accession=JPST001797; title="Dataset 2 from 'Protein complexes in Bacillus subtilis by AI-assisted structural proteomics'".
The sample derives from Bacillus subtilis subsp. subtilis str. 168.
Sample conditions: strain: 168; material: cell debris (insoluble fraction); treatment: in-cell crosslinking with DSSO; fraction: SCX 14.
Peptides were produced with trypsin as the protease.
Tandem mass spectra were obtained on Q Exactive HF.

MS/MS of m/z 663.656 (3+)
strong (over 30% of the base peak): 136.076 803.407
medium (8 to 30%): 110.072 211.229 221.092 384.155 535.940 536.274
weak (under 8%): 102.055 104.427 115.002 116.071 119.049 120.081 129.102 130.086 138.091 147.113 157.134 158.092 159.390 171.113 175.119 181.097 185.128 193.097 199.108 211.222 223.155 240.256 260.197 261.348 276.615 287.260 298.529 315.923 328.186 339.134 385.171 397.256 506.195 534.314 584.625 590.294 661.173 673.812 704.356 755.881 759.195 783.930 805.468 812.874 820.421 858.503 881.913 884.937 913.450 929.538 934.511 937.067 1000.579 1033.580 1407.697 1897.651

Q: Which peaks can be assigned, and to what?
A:
m/z 147.113: y(1)
m/z 260.197: y(2)
m/z 397.256: y(3)
m/z 534.314: y(4)
m/z 805.468: y(7)
m/z 934.511: y(8)
m/z 1033.580: y(9)
m/z 1407.697: y(13)
m/z 704.356: y(13)^2
m/z 803.407: y(15)^2
m/z 535.940: y(15)^3
m/z 884.937: y(16)^2
m/z 590.294: y(16)^3
m/z 913.450: y(17)^2
m/z 221.092: b(2)
m/z 384.155: b(3)
m/z 129.102: y(1)-H2O
m/z 130.086: y(1)-NH3
m/z 193.097: a(2)
m/z 157.134: int. AL-CO
m/z 171.113: int. PT-CO
m/z 181.097: int. PT-H2O
m/z 185.128: int. AL
m/z 199.108: int. PT
m/z 385.171: int. PTAD
m/z 102.055: imm E
m/z 110.072: imm H
m/z 136.076: imm Y
m/z 536.274: y(15)^3 M+1

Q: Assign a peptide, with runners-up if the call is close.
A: YGYPTADGMVESALHHIK (firm, 99%)